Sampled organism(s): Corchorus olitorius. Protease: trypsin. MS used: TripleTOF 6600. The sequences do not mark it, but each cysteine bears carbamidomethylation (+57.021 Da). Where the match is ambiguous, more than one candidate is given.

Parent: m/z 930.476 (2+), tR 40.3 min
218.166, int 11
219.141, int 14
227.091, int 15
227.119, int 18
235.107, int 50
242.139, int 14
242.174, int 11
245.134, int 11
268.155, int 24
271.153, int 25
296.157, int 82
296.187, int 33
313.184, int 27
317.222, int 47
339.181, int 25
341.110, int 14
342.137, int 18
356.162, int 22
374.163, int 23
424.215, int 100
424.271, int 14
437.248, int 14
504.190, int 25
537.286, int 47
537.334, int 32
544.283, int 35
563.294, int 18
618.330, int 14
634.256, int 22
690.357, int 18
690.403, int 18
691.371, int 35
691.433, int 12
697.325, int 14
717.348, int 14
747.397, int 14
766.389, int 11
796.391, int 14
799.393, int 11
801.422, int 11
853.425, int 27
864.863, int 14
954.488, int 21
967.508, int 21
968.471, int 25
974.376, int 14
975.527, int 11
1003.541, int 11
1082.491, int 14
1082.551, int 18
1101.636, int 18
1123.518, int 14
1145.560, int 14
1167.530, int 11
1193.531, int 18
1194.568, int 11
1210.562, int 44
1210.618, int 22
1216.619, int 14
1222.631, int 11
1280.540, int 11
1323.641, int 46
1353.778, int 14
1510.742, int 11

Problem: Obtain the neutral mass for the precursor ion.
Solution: 1858.937 Da = 2 × (m/z − 1.00728).

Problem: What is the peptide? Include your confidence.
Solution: {"(-17.03)-QALQLLQDNYPEFVAK": "near certain, 99%"}

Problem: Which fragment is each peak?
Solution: 317.222 [y3 +VAK]; 690.403 [y6 +PEF]; 853.425 [y7 +Y]; 967.508 [y8 +N]; 1082.491 [y9 +D]; 1210.562 [y10 +Q]; 1323.641 [y11 +L]; 296.157 [b3 +(-17.03)-QAL]; 424.215 [b4 +Q]; 537.286 [b5 +L]; 1193.531 [y10-NH3]; 268.155 [a3]; 313.184 [internal ALQ]; 356.162 [internal PEF-H2O]; 374.163 [internal PEF]

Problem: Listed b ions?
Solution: b3, b4 and b5.